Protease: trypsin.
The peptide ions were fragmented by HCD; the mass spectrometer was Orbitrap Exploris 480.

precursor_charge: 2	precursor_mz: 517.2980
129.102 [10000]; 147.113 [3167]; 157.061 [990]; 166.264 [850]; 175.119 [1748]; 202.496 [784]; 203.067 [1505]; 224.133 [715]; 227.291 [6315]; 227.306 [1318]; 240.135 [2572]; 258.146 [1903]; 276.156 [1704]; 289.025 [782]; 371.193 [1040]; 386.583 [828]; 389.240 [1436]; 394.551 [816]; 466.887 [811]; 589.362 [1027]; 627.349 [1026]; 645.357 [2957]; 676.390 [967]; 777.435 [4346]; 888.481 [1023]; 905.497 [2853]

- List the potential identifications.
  {"KQTSTVIEK": "very strong"}

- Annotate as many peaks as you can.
  y1-H2O at 129.10, y1 at 147.11, b2-NH3 at 240.14, y2-H2O at 258.15, y2 at 276.16, y3 at 389.24, y5 at 589.36, b6-H2O at 627.35, b6 at 645.36, y6 at 676.39, y7 at 777.44, y8 at 905.50

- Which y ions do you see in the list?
  y1, y2, y3, y5, y6, y7 and y8.

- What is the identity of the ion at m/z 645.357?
  At m/z 645.357 the ion is b6, which denotes the first 6 residues (KQTSTV), charge 1+.